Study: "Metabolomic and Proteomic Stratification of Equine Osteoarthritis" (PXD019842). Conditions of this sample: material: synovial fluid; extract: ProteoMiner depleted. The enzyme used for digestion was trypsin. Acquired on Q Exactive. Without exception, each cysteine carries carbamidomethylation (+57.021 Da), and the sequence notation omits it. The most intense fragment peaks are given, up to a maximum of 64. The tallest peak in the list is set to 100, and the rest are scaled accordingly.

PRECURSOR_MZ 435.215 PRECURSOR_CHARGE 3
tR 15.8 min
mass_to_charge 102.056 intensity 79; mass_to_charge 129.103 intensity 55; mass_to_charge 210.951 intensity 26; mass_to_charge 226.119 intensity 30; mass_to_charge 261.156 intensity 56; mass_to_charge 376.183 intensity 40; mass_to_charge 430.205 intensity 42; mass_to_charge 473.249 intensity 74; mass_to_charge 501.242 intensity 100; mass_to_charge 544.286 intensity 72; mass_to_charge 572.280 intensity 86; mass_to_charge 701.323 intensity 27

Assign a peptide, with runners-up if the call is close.
1) RESGAAEQVDNK	99%

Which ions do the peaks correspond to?
261.156 is y2+; 376.183 is y3+; 430.205 is b4+; 501.242 is b5+; 572.280 is b6+; 701.323 is b7+; 129.103 is y1-H2O+; 473.249 is a5+; 544.286 is a6+; 102.056 is E immonium